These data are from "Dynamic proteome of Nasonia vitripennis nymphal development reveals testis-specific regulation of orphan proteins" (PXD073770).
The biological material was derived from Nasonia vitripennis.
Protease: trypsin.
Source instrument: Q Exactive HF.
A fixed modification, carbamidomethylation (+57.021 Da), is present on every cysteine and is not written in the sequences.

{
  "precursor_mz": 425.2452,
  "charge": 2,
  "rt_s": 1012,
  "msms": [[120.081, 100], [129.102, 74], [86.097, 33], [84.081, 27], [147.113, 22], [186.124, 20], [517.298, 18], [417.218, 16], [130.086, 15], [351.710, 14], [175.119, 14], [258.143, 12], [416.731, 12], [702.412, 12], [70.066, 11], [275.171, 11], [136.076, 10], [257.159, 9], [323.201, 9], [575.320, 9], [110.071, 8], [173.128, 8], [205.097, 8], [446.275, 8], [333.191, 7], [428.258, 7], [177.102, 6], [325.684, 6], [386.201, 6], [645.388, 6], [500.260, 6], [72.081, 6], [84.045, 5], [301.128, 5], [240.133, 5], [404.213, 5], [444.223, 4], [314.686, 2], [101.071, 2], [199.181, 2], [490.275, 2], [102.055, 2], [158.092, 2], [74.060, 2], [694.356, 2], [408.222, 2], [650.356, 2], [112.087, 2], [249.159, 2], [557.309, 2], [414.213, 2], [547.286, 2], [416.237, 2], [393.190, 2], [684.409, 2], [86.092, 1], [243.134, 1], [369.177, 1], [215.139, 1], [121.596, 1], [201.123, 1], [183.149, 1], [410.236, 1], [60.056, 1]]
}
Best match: GFKIEQK (0.35) or GFIKEQK (0.35) or something unlisted (0.30)
These differ by one swap of neighbours.
Peak labels (first sequence):
* 84.045 = Imm-E-H2O
* 84.081 = Imm-K-NH3
* 86.097 = Imm-L/I
* 101.071 = Imm-Q
* 102.055 = Imm-E
* 120.081 = Imm-F
* 129.102 = y1-H2O
* 130.086 = y1-NH3
* 147.113 = y1
* 177.102 = a2
* 205.097 = b2
* 215.139 = IE-CO internal
* 243.134 = IE internal
* 257.159 = y2-H2O
* 258.143 = y2-NH3
* 275.171 = y2
* 314.686 = y5-NH3++
* 323.201 = y5++
* 333.191 = b3
* 386.201 = y3-H2O
* 404.213 = y3
* 416.237 = precursor-H2O++
* 416.731 = precursor-NH3++
* 446.275 = b4
* 517.298 = y4
* 557.309 = b5-H2O
* 575.320 = b5
* 645.388 = y5